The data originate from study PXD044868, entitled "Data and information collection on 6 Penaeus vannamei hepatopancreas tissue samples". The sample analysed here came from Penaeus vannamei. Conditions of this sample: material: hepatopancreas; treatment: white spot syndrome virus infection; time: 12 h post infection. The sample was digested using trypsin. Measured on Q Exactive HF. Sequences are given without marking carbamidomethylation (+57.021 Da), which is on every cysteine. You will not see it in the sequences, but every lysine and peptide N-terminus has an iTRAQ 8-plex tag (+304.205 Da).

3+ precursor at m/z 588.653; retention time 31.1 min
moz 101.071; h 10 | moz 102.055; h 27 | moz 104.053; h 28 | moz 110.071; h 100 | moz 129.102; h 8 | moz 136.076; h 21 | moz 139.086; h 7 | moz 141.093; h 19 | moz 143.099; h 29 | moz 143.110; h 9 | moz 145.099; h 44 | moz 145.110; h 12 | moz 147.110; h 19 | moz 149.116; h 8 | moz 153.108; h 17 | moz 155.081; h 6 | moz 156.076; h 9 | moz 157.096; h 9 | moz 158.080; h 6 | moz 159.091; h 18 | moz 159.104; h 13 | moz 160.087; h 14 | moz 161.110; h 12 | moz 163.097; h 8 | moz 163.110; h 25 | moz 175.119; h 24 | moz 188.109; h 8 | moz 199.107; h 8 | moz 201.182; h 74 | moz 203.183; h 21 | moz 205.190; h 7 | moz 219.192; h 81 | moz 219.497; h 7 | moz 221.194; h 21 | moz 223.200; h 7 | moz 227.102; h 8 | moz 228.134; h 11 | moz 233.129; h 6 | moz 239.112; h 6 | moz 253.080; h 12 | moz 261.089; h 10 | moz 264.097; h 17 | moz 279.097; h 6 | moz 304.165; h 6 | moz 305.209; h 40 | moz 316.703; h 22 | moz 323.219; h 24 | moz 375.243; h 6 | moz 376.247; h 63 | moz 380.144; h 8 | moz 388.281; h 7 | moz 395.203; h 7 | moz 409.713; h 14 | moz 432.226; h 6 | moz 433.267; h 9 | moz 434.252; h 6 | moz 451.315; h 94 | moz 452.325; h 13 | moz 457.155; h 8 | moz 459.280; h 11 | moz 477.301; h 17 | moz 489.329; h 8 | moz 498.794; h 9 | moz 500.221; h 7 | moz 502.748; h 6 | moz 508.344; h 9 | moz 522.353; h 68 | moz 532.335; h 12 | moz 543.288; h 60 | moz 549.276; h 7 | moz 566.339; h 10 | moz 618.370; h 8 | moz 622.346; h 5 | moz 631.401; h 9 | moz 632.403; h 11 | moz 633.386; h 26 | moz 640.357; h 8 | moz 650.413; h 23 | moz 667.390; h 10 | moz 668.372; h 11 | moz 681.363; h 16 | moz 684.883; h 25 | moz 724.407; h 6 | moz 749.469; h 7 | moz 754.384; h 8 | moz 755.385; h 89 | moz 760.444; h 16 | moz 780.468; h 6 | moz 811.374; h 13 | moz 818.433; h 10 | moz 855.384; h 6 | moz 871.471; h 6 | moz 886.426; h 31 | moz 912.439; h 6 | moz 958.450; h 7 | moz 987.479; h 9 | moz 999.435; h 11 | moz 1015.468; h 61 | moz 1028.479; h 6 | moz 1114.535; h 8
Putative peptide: ATYDMEVQAK (0.99)
Explained intensity: 35%; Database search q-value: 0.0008; Taxon: Penaeus vannamei
Annotated peaks: 451.32: y1 | 755.39: b4 | 522.35: y2 | 376.25: b1 | 1015.47: b6 | 305.21: cleaved tag | 886.43: b5 | 104.05: imm M | 102.06: imm E | 633.39: y3-NH3 | 650.41: y3 | 136.08: imm Y | 632.40: y3-H2O | 459.28: b2-H2O | 101.07: imm Q | 1114.54: b7 | 640.36: b3 | 380.14: int TYD | 375.24: y4(2+) | 622.35: b3-H2O